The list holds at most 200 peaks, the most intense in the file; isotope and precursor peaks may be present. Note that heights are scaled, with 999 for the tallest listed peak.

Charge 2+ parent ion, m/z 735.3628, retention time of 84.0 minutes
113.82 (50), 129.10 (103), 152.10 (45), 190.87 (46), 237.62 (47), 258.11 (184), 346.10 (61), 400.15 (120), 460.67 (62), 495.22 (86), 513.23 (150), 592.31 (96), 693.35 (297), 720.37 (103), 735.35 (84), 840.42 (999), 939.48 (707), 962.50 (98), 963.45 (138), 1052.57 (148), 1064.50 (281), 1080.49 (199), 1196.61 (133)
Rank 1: SDAGSLVFTSSSVGR - 0.90
Monoisotopic mass: 1468.7158 Da | Intensity explained: 63% | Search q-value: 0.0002 | Residues whose order the peaks leave open: S1-A3, G4-S5, S10-R15
Fragment ions: 592.31: y(6), 693.35: y(7), 840.42: y(8), 939.48: y(9), 1052.57: y(10), 1196.61: y(12), 400.15: b(5)-18, 513.23: b(6)-18
Likely interfering peptide: AADM[Oxidation]TGADIEAMTR/2 at m/z 734.82, with 258.11: b(3), 720.37: y(6), 963.45: y(9), 1064.50: y(10)

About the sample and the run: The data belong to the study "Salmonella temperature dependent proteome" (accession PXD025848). The sample originates from Salmonella enterica subsp. enterica serovar Typhimurium str. 14028S. The study examines how Salmonella Typhimurium adapts its proteome to growth outside the host, combining nutrient-rich (LB) or minimal (PCN) medium with growth temperatures from 8 °C to 37 °C. Whole-cell lysates of wild-type cultures at late-log phase were analysed by label-free quantification, with three biological replicates per condition. Each lower temperature was compared with 37 °C in the same medium. Recorded for this sample: strain: 14028s (NCTC 12023); genotype: wild type; material: whole cell lysate; treatment: growth temperature 20 °C; medium: LB medium. The proteins had been digested by trypsin. Spectra were acquired on Q Exactive.